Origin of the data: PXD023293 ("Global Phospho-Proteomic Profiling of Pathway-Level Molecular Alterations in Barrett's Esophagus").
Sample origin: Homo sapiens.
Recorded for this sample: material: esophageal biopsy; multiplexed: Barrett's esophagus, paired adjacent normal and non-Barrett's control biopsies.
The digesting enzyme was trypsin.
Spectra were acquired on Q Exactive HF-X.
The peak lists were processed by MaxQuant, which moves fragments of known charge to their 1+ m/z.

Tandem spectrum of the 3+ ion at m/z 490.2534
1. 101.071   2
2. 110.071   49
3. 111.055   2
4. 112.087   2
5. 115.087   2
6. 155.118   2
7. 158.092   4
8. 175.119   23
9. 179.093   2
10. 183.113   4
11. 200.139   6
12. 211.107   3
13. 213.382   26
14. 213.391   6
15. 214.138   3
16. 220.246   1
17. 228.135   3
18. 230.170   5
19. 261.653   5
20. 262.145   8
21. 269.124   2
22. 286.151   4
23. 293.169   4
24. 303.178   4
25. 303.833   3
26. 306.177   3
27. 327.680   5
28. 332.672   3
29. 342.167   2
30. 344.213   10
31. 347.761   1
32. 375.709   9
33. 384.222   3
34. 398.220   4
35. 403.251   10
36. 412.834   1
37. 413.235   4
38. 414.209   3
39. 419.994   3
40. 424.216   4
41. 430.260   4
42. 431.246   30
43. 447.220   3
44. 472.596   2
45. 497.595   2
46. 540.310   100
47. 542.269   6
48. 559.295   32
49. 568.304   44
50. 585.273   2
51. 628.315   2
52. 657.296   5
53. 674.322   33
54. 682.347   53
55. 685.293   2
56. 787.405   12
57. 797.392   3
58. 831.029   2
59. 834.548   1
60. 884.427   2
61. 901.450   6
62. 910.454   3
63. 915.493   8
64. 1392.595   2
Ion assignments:
175.119 → y1
682.347 → y5
398.220 → y6++
674.322 → b3
787.405 → b4
158.092 → y1-NH3
112.087 → imm. R-NH3
230.170 → tag ion
Matches: {"[+229.1629]-EEWIAYIC[+57.0215]R": 0.60}
Precursor neutral mass: 1467.738 Da